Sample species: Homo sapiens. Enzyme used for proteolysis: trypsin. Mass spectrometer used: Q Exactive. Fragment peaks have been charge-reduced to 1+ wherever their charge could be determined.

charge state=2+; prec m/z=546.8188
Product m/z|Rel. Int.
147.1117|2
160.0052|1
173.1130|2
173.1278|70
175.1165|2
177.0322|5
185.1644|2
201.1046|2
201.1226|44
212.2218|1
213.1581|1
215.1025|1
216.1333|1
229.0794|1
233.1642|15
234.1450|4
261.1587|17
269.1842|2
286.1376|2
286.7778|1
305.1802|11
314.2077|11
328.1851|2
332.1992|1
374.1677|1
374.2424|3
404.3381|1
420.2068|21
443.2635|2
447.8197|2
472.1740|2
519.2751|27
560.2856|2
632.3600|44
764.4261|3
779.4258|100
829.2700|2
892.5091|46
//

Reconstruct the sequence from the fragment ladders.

With a charge of 2+, the precursor at m/z 546.8188 amounts to 1091.623 Da as a neutral molecule.

y series, read from the C-terminus, starting from water plus a proton (19.018):
y1 147.1117: +128.0939 = K
y2 234.1450: +87.0333 = S
y3 305.1802: +71.0352 = A
y4 420.2068: +115.0266 = D
y5 519.2751: +99.0683 = V
y6 632.3600: +113.0849 = L/I
y7 779.4258: +147.0658 = F
y8 892.5091: +113.0833 = L/I
Last y ion to whole peptide (MH+): 200.12 = a gap that fits L/I + S, or T + V (order open)

b series from the N-terminal end, starting value H+ (1.007):
b2 201.1226: +200.1153 = a gap that fits L/I + S, or T + V (order open)
b3 314.2077: +113.0851 = L/I

Partial sequence: <gap 200.1153>LFLVDASK. L stands for leucine or isoleucine, which have the same mass.

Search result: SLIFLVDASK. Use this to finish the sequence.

SL weighs 200.116, for the gap of 200.1153.
Calculated mass 1091.623 Da; observed 1091.623 Da.

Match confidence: 0.99
Fragment ions:
mz,ion
779.4258,y7
173.1278,a2
892.5091,y8
632.3600,y6
201.1226,b2
519.2751,y5
420.2068,y4
261.1587,int IF
233.1642,int IF-CO
314.2077,b3
305.1802,y3
234.1450,y2
374.2424,int LIF
147.1117,y1
443.2635,b4-H2O
185.1644,int LV-CO
286.1376,int VDA
328.1851,int LVD
213.1581,int LV
215.1025,int VD
216.1333,y2-H2O